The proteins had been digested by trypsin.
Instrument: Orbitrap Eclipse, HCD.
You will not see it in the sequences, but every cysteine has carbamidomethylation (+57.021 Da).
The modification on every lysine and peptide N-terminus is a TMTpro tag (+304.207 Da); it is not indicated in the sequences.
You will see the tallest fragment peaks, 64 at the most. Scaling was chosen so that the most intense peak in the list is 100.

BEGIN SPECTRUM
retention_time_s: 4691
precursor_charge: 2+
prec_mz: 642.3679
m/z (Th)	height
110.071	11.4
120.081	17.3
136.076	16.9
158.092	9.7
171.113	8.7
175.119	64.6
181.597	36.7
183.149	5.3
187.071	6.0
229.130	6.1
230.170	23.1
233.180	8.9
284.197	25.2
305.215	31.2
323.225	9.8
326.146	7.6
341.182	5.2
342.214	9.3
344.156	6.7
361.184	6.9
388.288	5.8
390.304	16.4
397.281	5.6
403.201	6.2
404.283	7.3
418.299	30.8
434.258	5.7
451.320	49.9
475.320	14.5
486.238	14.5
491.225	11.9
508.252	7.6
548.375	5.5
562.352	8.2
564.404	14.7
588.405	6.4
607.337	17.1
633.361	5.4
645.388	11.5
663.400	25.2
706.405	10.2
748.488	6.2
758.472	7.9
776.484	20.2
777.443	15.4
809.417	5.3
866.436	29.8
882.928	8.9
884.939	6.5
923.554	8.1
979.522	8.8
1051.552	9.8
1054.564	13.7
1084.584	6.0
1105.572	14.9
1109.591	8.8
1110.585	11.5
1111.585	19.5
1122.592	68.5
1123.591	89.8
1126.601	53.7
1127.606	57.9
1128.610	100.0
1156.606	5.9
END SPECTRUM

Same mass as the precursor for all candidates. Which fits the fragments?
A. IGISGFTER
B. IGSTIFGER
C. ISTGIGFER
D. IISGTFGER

Option B. Compare the matched b and y ions: 6 for A, 11 for B, 6 for C and 7 for D.

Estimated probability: 99%
Peak annotations:
m/z 120.081: imm F
m/z 158.092: y1-NH3
m/z 175.119: y1
m/z 305.215: intact tag
m/z 344.156: y3-NH3
m/z 361.184: y3
m/z 390.304: a1
m/z 418.299: b1
m/z 475.320: b2
m/z 491.225: y4-NH3
m/z 508.252: y4
m/z 562.352: b3
m/z 633.361: p-H2O^2+
m/z 645.388: b4-H2O
m/z 663.400: b4
m/z 748.488: a5
m/z 758.472: b5-H2O
m/z 776.484: b5
m/z 809.417: y7
m/z 866.436: y8
m/z 923.554: b6